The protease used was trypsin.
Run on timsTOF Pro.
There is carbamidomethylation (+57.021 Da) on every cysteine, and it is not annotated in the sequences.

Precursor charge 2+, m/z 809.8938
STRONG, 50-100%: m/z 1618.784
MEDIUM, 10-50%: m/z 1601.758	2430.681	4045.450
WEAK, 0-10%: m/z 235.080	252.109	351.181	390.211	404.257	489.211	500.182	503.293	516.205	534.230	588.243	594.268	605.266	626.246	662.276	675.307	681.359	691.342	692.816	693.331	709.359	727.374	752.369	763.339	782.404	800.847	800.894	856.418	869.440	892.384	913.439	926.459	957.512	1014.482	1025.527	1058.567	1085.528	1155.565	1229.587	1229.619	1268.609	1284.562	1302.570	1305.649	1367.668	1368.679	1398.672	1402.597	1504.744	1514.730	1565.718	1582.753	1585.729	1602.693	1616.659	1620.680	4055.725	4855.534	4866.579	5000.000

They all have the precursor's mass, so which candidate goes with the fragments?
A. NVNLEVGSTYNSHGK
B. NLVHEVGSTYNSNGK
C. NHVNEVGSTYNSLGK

Candidate C, NHVNEVGSTYNSLGK.

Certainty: good
Peak identities:
m/z 235.08: b2-NH3
m/z 252.11: b2
m/z 351.18: b3
m/z 404.26: y4
m/z 594.27: b5
m/z 681.36: y6
m/z 693.33: b6
m/z 782.40: y7
m/z 800.89: p-H2O++
m/z 869.44: y8
m/z 926.46: y9
m/z 1025.53: y10
m/z 1268.61: y12
m/z 1284.56: b12-H2O
m/z 1302.57: b12
m/z 1367.67: y13
m/z 1368.68: y13 M+1
m/z 1504.74: y14
m/z 1618.78: p